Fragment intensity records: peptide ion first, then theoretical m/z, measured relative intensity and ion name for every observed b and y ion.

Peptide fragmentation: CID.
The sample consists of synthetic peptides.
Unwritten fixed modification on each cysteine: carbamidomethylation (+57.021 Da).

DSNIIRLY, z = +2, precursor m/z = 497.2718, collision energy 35
564.350,100.00(y4)  430.193,39.99(b4)  451.266,31.01(y3)
699.378,18.99(b6)  812.462,15.00(b7)  295.165,13.00(y2)
317.109,13.00(b3)  543.277,12.00(b5)  677.434,12.00(y5)
791.477,8.00(y6)  182.081,7.00(y1)  396.242,7.00(y6(2+))
406.735,5.00(b7(2+))  203.066,3.00(b2)  439.758,3.00(y7(2+))
350.193,1.00(b6(2+))

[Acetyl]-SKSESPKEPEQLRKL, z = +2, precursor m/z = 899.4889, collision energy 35
883.536,100.00(y7)  1237.726,60.99(y10)  833.942,49.00(b14(2+))
1324.758,26.00(y11)  1012.579,23.00(y8)  770.920,22.00(y13(2+))
769.894,21.00(b13(2+))  834.968,17.00(y14(2+))  657.441,16.00(y5)
915.442,16.00(b8)  786.399,14.00(b7)  1141.537,10.00(b10)
658.304,7.00(b6)  662.883,6.00(y11(2+))  1140.674,6.00(y9)
1453.801,6.00(y12)  529.382,5.00(y4)  561.251,5.00(b5)
416.298,4.00(y3)  474.219,4.00(b4)  619.367,4.00(y10(2+))
1540.833,4.00(y13)  727.404,3.00(y12(2+))  1269.596,3.00(b11)
1382.680,3.00(b12)  345.177,2.00(b3)  442.272,2.00(y7(2+))
570.840,1.00(y9(2+))  571.272,1.00(b10(2+))  1538.781,1.00(b13)

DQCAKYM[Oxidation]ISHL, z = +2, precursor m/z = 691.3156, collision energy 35
633.802,100.00(y10(2+))  625.768,92.68(b10(2+))  616.312,51.22(y5)
779.376,41.46(y6)  569.773,39.01(y9(2+))  978.508,24.39(y8)
1026.438,24.39(b8)  1113.470,24.39(b9)  269.161,19.51(y2)
603.255,19.51(b5)  907.471,19.51(y7)  356.193,17.08(y3)
404.123,14.64(b3)  475.161,14.64(b4)  1138.538,14.64(y9)
469.277,12.19(y4)  766.319,12.19(b6)  244.093,9.75(b2)
913.354,9.75(b7)  454.239,4.88(y7(2+))  457.181,4.88(b7(2+))
513.723,4.88(b8(2+))  557.239,2.44(b9(2+))

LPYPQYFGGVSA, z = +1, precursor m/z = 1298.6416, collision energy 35
1122.562,100.00(b10)  925.441,91.02(y9)  1088.505,32.01(y10)
909.451,20.00(b7)  1209.594,17.00(b11)  1023.493,13.00(b9)
762.382,11.00(b6)  966.472,11.00(b8)  599.319,8.00(b5)
1185.557,8.00(y11)  537.267,2.00(y6)  700.330,2.00(y7)

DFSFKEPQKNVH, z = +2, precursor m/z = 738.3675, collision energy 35
680.854,100.00(y11(2+))  722.394,89.99(y6)  1320.658,75.98(b11)
754.341,42.99(b6)  607.320,31.01(y10(2+))  979.452,29.00(b8)
851.393,26.00(b7)  660.833,22.00(b11(2+))  563.804,15.00(y9(2+))
497.203,13.00(b4)  1107.547,11.00(b9)  350.135,9.00(b3)
625.298,9.00(b5)  369.188,8.00(y3)  263.103,7.00(b2)
611.299,7.00(b10(2+))  490.270,6.00(y8(2+))  1126.600,6.00(y9)
255.145,5.00(y2)  554.277,4.00(b9(2+))  1213.632,4.00(y10)
1221.590,4.00(b10)

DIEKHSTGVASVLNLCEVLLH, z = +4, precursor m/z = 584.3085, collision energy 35
726.378,100.00(b14(2+))  522.282,40.99(b15(3+))  770.387,37.99(y6)
782.920,33.01(b15(2+))  651.663,28.00(b18(3+))  669.357,26.00(b13(2+))
612.815,25.00(b12(2+))  610.356,24.00(y5)  442.239,16.00(y7(2+))
927.457,16.00(b17(2+))  382.245,15.00(y3)  481.313,14.00(y4)
385.697,12.00(y6(2+))  446.574,11.00(b13(3+))  499.260,11.00(y8(2+))
689.358,9.00(b19(3+))  484.246,8.00(b9(2+))  555.802,8.00(y9(2+))
563.280,7.00(b11(2+))  883.471,7.00(y7)  976.991,6.00(b18(2+))
575.626,5.00(b16(3+))  618.640,5.00(b17(3+))  862.935,5.00(b16(2+))
269.161,4.00(y2)  243.632,3.00(b4(2+))  997.514,3.00(y8)
1033.533,3.00(b19(2+))  229.118,2.00(b2)  358.161,2.00(b3)
519.764,2.00(b10(2+))  684.371,2.00(y12(2+))  762.416,2.00(y14(2+))
290.143,1.00(b8(3+))  486.256,1.00(b4)  605.337,1.00(y10(2+))
659.691,1.00(y18(3+))  702.705,1.00(y19(3+))  710.347,1.00(b6)
740.400,1.00(y20(3+))  811.394,1.00(b7)

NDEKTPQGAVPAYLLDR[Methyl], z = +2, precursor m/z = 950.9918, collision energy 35
1313.721,100.00(y12)  836.457,45.00(y15(2+))  861.483,39.99(y7)
588.262,31.01(b5)  1414.769,22.00(y13)  1040.501,16.00(b10)
359.120,11.00(b3)  960.551,10.00(y8)  1088.610,10.00(y10)
487.215,7.00(b4)  771.936,7.00(y14(2+))  657.364,6.00(y12(2+))
1712.849,6.00(b16)  530.330,3.00(y4)  813.374,3.00(b7)
893.970,3.00(y16(2+))  1031.588,3.00(y9)  1216.668,3.00(y11)
417.246,2.00(y3)  693.393,2.00(y5)  707.888,2.00(y13(2+))
856.928,2.00(b16(2+))  1208.591,2.00(b12)  1371.654,2.00(b13)
1484.738,2.00(b14)  471.220,1.00(b9(2+))  544.809,1.00(y10(2+))
608.838,1.00(y11(2+))  764.430,1.00(y6)

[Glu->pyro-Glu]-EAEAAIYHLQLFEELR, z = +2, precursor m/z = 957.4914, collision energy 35
1347.706,100.00(y10)  1184.642,89.01(y9)  934.499,85.01(y7)
1047.583,68.02(y8)  454.193,58.01(b5)  383.156,54.00(b4)
806.441,37.01(y6)  867.400,37.01(b8)  567.277,27.00(b6)
693.357,27.00(y5)  674.356,23.00(y10(2+))  980.484,22.00(b9)
1108.542,22.00(b10)  730.341,17.00(b7)  1221.626,17.00(b11)
592.825,16.00(y9(2+))  801.936,16.00(y13(2+))  1460.790,15.00(y11)
766.417,14.00(y12(2+))  312.119,13.00(b3)  417.246,9.00(y3)
1368.695,9.00(b12)  1626.780,9.00(b14)  901.975,8.00(y15(2+))
1497.737,8.00(b13)  546.288,7.00(y4)  870.436,7.00(b15(2+))
1739.864,6.00(b15)  288.203,5.00(y2)  866.457,5.00(y14(2+))
813.894,4.00(b14(2+))  524.295,3.00(y8(2+))  684.851,3.00(b12(2+))
611.317,2.00(b11(2+))  749.372,2.00(b13(2+))  1531.827,2.00(y12)

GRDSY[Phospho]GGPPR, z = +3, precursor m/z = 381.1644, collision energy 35
369.224,100.00(y3)  483.267,62.99(y5)  242.137,46.00(y5(2+))
185.116,45.00(y3(2+))  330.113,37.01(b5(2+))  659.219,22.00(b5)
426.246,20.00(y4)  272.172,18.99(y2)  358.624,17.00(b6(2+))
363.652,17.00(y6(2+))  214.130,16.00(b2)  484.187,13.00(b9(2+))
416.189,8.00(b4)  773.261,7.00(b7)  716.240,6.00(b6)
435.661,5.00(b8(2+))  175.119,4.00(y1)  329.157,4.00(b3)
387.134,2.00(b7(2+))  407.168,2.00(y7(2+))  464.682,1.00(y8(2+))

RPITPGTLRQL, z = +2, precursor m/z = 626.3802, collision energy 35
496.804,100.00(b9(2+))  560.833,84.86(b10(2+))  1095.652,84.86(y10)
784.468,42.43(y7)  836.499,30.30(b8)  468.293,27.27(b4)
885.515,21.22(y8)  723.415,18.18(b7)  992.600,12.12(b9)
998.599,12.12(y9)  367.245,9.09(b3)  529.346,9.09(y4)
548.330,9.09(y10(2+))  254.161,6.06(b2)  260.160,6.06(y2)
443.261,6.06(y8(2+))  392.737,3.03(y7(2+))  416.262,3.03(y3)
687.415,3.03(y6)

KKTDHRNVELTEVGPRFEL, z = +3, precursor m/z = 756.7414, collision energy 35
898.476,100.00(y15(2+))  1070.561,43.99(y18(2+))  1006.513,37.99(y17(2+))
718.388,34.01(y6)  726.384,24.00(b12(2+))  817.457,22.00(y7)
645.340,20.00(y11(2+))  661.367,18.01(y5)  473.272,15.00(b4)
775.918,15.00(b13(2+))  804.429,14.00(b14(2+))  611.339,11.00(b10(2+))
946.499,10.00(y8)  1047.547,9.00(y9)  1069.061,8.00(b18(2+))
955.990,7.00(y16(2+))  1004.540,6.00(b17(2+))  1160.631,5.00(y10)
554.797,4.00(b9(2+))  694.875,4.00(y12(2+))  473.753,3.00(y8(2+))
880.475,3.00(b7)  931.006,3.00(b16(2+))  257.197,2.00(b2)
490.275,2.00(b8(2+))  829.947,2.00(y14(2+))  1108.586,2.00(b9)
1289.674,2.00(y11)  358.245,1.00(b3)  383.720,1.00(b6(2+))
408.213,1.00(y3)  409.232,1.00(y7(2+))  852.955,1.00(b15(2+))
1221.670,1.00(b10)

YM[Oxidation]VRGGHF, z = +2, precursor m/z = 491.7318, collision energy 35
409.192,100.00(b7(2+))  410.174,24.56(b3)  672.358,19.30(y6)
166.086,14.04(y1)  817.377,10.53(b7)  819.393,7.02(y7)
680.318,5.26(b6)  311.106,3.51(b2)  336.682,3.51(y6(2+))
417.188,3.51(y4)  566.276,3.51(b4)  209.098,1.75(y4(2+))
303.145,1.75(y2)  573.289,1.75(y5)

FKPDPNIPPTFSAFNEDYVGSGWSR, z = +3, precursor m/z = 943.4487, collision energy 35
1008.958,100.00(y18(2+))  649.305,60.99(y6)  812.430,58.01(b7)
911.437,33.01(y8)  1090.520,30.00(b19(2+))  748.374,23.00(y7)
1171.048,23.00(y21(2+))  1269.549,21.00(y11)  901.941,18.99(b16(2+))
1026.464,17.00(y9)  780.398,15.00(b14(2+))  837.420,14.00(b15(2+))
1155.506,14.00(y10)  1341.684,13.00(b12)  505.252,12.00(y4)
592.284,11.00(y5)  488.250,10.00(b4)  1107.583,10.00(b10)
1162.547,10.00(b21(2+))  708.813,9.00(y12(2+))  1277.088,9.00(y23(2+))
706.864,8.00(b13(2+))  699.346,7.00(b6)  861.381,7.00(y15(2+))
1040.986,7.00(b18(2+))  1416.618,7.00(y12)  909.483,6.00(b8)
959.455,6.00(b17(2+))  1228.561,6.00(y22(2+))  671.346,5.00(b12(2+))
960.432,5.00(y17(2+))  1065.500,5.00(y19(2+))  1191.058,5.00(b22(2+))
578.257,4.00(y10(2+))  627.830,4.00(b11(2+))  744.331,4.00(y13(2+))
787.847,4.00(y14(2+))  1006.536,4.00(b9)  1254.652,4.00(b11)
1327.614,4.00(b24(2+))  1341.135,4.00(y24(2+))  1412.721,4.00(b13)
448.230,3.00(y3)  513.736,3.00(y9(2+))  554.295,3.00(b10(2+))
635.278,3.00(y11(2+))  1122.521,3.00(y20(2+))  1574.687,3.00(y14)
276.171,2.00(b2)  325.156,2.00(y6(2+))  373.223,2.00(b3)
374.690,2.00(y7(2+))  455.245,2.00(b8(2+))  456.222,2.00(y8(2+))
585.303,2.00(b5)  1119.031,2.00(b20(2+))  1284.098,2.00(b23(2+))
1487.655,2.00(y13)  1559.789,2.00(b14)  350.177,1.00(b6(2+))